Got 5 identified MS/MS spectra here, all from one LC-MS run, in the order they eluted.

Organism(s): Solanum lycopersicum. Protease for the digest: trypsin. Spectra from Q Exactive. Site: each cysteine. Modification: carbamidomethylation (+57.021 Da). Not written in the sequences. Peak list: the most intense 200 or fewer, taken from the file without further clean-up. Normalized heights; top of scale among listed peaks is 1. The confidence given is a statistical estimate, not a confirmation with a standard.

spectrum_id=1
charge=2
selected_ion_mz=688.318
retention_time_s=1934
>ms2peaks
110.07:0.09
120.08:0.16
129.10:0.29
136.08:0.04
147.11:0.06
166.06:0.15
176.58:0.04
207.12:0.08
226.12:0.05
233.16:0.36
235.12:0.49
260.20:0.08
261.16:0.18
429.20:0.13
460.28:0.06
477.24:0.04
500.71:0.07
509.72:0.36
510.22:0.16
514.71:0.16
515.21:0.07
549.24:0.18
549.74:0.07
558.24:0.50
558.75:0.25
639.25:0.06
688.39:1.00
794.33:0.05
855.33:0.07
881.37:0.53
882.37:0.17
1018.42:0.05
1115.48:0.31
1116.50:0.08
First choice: FIPHSEGMSENK (99%)
Mods: none
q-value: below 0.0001
Species: Solanum lycopersicum
Residues whose order the peaks leave open: F1-I2, E6-M8, S9-E10
What each peak is: 110.07 (imm(H)), 120.08 (imm(F)), 129.10 (y1-18), 147.11 (y1), 207.12 (int(PH-28)), 233.16 (a2), 235.12 (int(PH)), 261.16 (b2), 477.24 (y4), 500.71 (y9-18^2+), 509.72 (y9^2+), 510.22 (y9^2+ iso1), 549.24 (b10-18^2+), 558.24 (b10^2+), 558.75 (b10^2+ iso1), 639.25 (int(PHSEGM)), 794.33 (y7), 881.37 (y8), 882.37 (y8 iso1), 1018.42 (y9), 1115.48 (b10)

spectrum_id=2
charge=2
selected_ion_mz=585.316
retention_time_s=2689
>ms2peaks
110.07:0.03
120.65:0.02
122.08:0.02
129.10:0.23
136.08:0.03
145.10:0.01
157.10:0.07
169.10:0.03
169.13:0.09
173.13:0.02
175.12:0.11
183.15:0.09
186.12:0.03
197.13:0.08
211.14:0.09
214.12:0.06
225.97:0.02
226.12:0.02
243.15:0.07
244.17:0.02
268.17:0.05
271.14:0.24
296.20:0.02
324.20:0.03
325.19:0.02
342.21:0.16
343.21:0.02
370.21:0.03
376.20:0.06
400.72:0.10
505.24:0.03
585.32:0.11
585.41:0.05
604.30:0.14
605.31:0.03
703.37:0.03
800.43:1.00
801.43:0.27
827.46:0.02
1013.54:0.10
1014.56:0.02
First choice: GVGGVPVVESGGR (99%)
Mods: none
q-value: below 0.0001
Species: Solanum lycopersicum
Residues whose order the peaks leave open: G1-V2, S10-G12
What each peak is: 129.10 (a2), 157.10 (b2), 169.13 (int(VP-28)), 175.12 (y1), 186.12 (a3), 197.13 (int(VP)), 214.12 (b3), 243.15 (a4), 271.14 (b4), 296.20 (int(VPV)), 342.21 (a5), 343.21 (a5 iso1), 370.21 (b5), 376.20 (y4), 400.72 (y8^2+), 505.24 (y5), 585.32 (precursor^2+), 604.30 (y6), 605.31 (y6 iso1), 703.37 (y7), 800.43 (y8), 801.43 (y8 iso1), 1013.54 (y11)

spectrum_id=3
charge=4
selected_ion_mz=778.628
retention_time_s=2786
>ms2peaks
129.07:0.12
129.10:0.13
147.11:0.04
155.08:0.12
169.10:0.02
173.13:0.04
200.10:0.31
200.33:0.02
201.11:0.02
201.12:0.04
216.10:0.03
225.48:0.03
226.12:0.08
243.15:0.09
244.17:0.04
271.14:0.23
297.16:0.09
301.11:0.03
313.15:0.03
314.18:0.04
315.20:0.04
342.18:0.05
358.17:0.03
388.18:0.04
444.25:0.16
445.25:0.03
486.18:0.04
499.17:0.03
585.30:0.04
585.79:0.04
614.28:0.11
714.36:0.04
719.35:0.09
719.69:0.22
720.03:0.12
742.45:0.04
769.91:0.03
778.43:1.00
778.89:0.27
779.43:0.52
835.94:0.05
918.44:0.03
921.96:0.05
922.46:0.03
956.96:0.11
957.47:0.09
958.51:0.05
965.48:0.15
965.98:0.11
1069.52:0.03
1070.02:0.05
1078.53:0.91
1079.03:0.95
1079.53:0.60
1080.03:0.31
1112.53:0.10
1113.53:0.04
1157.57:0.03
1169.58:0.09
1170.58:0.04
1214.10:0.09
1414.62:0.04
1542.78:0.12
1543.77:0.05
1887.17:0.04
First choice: GAAAASGAENGVPESGDKPVQMETDAKVEAPK (90%)
Mods: none
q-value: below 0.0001
Species: Solanum lycopersicum
Residues whose order the peaks leave open: G1-A2, S6-V12, P13-E14, G16-D17, P19-E23, T24-D25, A26-V28
What each peak is: 129.07 (b2), 129.10 (y1-18), 147.11 (y1), 169.10 (int(AP)), 200.10 (b3), 201.11 (b3 iso1), 216.10 (int(ASG)), 243.15 (a4), 244.17 (y2), 271.14 (b4), 301.11 (int(ENG)), 314.18 (a5), 315.20 (y3), 342.18 (b5), 388.18 (int(SGDK)), 444.25 (y4), 445.25 (y4 iso1), 486.18 (int(PESGD)), 614.28 (int(PESGDK)), 714.36 (y13-18^2+), 719.35 (y20^3+), 719.69 (y20^3+ iso1), 720.03 (y20^3+ iso2), 742.45 (y7), 835.94 (y15^2+), 921.96 (y17^2+), 922.46 (y17^2+ iso1), 956.96 (y18-17^2+), 958.51 (y9), 965.48 (y18^2+), 965.98 (y18^2+ iso1), 1069.52 (y20-18^2+), 1070.02 (y20-17^2+), 1078.53 (y20^2+), 1079.03 (y20^2+ iso1), 1079.53 (y20^2+ iso2), 1080.03 (y20^2+ iso3), 1542.78 (y14)

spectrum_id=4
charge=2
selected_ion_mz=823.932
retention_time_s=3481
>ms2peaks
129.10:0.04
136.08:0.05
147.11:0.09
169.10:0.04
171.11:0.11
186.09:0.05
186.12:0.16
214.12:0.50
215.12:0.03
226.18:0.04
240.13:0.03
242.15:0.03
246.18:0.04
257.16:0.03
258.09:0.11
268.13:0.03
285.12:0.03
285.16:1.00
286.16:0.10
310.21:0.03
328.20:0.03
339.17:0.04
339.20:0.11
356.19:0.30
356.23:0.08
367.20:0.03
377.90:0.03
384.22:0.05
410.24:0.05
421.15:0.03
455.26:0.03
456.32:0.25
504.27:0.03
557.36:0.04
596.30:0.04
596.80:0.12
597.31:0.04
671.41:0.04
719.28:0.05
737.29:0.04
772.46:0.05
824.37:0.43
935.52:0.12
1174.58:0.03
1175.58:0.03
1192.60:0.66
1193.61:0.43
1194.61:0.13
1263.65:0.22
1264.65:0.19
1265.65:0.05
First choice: VNAVAPCYTNTPLVK (99%)
Mods: only the fixed ones
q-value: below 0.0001
Species: Solanum lycopersicum
Residues whose order the peaks leave open: V1-N2, P6-C7, P12-L13
What each peak is: 129.10 (y1-18), 136.08 (imm(Y)), 147.11 (y1), 169.10 (int(AP)), 171.11 (int(AV)), 186.09 (int(NA)), 186.12 (a2), 214.12 (b2), 215.12 (b2 iso1), 242.15 (int(AVA)), 246.18 (y2), 257.16 (a3), 258.09 (int(PC)), 268.13 (b3-17), 285.16 (b3), 286.16 (b3 iso1), 310.21 (int(PLV)), 339.20 (int(AVAP)), 356.19 (int(NAVA)), 356.23 (a4), 367.20 (b4-17), 384.22 (b4), 421.15 (int(PCY)), 455.26 (b5), 456.32 (y4), 557.36 (y5), 596.80 (y10^2+), 597.31 (y10^2+ iso1), 671.41 (y6), 737.29 (int(PCYTNT)), 772.46 (y7), 935.52 (y8), 1174.58 (y10-18), 1175.58 (y10-18 iso1), 1192.60 (y10), 1193.61 (y10 iso1), 1194.61 (y10 iso2), 1263.65 (y11), 1264.65 (y11 iso1), 1265.65 (y11 iso2)

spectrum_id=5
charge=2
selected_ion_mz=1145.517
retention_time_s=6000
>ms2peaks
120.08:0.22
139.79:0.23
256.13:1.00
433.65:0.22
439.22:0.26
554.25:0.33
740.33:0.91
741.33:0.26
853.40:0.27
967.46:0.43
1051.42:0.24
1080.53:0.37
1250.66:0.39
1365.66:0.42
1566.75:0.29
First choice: SSVFGSCAEDGLLNIWDYEK (90%)
Mods: only the fixed ones
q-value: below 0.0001
Species: Solanum lycopersicum
Residues whose order the peaks leave open: S1-E9, G11-L12, Y18-K20
What each peak is: 120.08 (imm(F)), 256.13 (b3-18), 439.22 (y3), 554.25 (y4), 740.33 (y5), 741.33 (y5 iso1), 853.40 (y6), 967.46 (y7), 1080.53 (y8), 1250.66 (y10), 1365.66 (y11)